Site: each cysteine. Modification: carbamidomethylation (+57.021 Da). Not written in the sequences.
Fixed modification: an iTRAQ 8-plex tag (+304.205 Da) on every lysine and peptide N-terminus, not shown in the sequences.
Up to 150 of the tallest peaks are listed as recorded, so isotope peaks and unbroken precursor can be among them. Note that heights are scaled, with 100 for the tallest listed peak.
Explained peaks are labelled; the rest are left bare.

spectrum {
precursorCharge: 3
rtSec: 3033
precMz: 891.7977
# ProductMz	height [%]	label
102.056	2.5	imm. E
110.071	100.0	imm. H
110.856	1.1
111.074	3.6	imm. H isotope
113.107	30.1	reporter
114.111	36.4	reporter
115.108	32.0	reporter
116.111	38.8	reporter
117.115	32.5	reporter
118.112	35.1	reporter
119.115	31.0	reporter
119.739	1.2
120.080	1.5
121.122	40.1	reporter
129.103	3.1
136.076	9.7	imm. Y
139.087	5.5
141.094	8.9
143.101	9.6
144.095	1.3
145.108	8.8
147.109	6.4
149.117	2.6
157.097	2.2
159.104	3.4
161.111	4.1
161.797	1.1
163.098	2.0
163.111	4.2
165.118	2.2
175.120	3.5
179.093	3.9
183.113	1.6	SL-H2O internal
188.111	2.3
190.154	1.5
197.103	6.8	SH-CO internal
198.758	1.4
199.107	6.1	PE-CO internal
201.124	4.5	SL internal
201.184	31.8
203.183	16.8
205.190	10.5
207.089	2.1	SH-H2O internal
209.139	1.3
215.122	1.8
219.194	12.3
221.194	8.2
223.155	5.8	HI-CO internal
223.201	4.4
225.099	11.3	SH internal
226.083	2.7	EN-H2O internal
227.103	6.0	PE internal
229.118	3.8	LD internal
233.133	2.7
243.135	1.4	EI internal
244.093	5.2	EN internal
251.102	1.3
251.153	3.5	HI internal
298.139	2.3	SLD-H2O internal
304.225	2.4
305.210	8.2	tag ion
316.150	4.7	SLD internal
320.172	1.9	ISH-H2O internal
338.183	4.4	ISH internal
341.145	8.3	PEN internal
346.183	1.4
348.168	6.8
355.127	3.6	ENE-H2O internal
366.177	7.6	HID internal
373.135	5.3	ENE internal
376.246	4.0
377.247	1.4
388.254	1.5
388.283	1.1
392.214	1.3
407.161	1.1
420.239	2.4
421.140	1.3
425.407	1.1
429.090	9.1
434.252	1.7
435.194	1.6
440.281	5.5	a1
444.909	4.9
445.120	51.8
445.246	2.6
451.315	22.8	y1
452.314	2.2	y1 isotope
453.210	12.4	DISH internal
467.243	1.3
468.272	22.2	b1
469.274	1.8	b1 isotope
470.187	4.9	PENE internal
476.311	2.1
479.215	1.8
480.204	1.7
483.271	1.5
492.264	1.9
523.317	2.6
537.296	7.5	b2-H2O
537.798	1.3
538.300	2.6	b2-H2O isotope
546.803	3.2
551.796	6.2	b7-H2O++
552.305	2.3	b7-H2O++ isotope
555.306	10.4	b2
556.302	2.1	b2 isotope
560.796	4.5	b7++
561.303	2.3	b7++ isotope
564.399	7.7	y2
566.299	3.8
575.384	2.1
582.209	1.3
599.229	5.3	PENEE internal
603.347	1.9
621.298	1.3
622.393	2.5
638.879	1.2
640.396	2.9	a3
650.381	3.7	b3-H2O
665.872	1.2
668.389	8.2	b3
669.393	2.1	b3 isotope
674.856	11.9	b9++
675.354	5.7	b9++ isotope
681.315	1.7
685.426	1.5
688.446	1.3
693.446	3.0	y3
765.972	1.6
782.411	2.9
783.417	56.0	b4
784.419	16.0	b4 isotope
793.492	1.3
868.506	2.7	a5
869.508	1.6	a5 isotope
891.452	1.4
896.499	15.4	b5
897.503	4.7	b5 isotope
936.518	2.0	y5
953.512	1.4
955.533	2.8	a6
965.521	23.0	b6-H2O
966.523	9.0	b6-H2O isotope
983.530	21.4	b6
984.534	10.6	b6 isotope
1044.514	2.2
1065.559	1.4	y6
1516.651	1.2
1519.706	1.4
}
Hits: {"YSLDISHIDYPENEEIK": "very strong, 99%"}
Modifications: only the fixed ones | Calculated monoisotopic mass: 2672.3795 Da | Share of listed intensity explained: 72% | Order not fixed by the main ion series: I8-D9, Y10-P11, N13-E14

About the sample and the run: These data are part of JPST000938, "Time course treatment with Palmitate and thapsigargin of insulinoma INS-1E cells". This one is from Rattus rattus. Rat INS-1E insulinoma cells were treated with palmitate or thapsigargin over a time course (0, 4, 16, 24 h) in biological duplicate, each set labelled with iTRAQ 8-plex. The study maps the beta-cell proteome response to lipotoxicity and ER stress. Conditions of this sample: material: INS-1E insulinoma cells; strain: INS-1E. Protease: trypsin. Mass spectrometer: LTQ Orbitrap Velos. Fragmentation method: HCD.